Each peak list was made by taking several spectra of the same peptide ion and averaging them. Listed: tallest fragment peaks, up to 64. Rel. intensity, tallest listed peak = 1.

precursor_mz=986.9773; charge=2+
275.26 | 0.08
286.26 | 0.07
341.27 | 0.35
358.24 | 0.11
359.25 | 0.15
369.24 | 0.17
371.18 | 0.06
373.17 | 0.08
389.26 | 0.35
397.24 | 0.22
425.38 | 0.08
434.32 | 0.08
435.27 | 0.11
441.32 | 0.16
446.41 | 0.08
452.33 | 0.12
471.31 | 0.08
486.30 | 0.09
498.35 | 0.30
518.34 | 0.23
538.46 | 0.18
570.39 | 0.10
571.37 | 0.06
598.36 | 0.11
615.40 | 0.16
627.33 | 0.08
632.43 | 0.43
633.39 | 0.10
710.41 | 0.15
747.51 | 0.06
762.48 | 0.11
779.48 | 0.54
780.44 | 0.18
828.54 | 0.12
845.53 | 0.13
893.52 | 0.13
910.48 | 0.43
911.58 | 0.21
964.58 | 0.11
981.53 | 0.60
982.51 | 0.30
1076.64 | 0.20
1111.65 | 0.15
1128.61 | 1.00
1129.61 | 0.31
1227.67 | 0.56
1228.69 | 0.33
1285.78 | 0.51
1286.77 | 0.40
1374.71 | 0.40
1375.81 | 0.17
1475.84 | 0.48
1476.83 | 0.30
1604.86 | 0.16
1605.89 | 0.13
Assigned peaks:
y2+ +QK 275.26
y3+ +N 389.26
y4+ +E 518.34
y5+ +N 632.43
y6+ +F 779.48
y7+ +M 910.48
y8+ +A 981.53
y9+ +F 1128.61
y10+ +V 1227.67
y11+ +F 1374.71
y12+ +T 1475.84
y13+ +E 1604.86
b4+ 369.24
b5+ +E 498.35
b8+ +TFV 845.53
y3-H2O+ 371.18
y5-NH3+ 615.40
y6-NH3+ 762.48
y7-NH3+ 893.52
y9-NH3+ 1111.65
a4+ 341.27
a9+ or y8-NH3+ 964.58
y5+ 13C 633.39
y6+ 13C 780.44
y7+ 13C 911.58
y8+ 13C 982.51
y9+ 13C 1129.61
y10+ 13C 1228.69
y11+ 13C 1375.81
y12+ 13C 1476.83
y13+ 13C 1605.89
Plausible peptides: {"TGPLETFVFAMFNENQK": "near certain"}
Modifications: none | Theoretical neutral mass: 1971.9400 Da | Matched intensity: 73%

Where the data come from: The sample comes from Zea mays. How were the ions fragmented? By HCD. The fragment scans are low resolution (about ±0.5 m/z).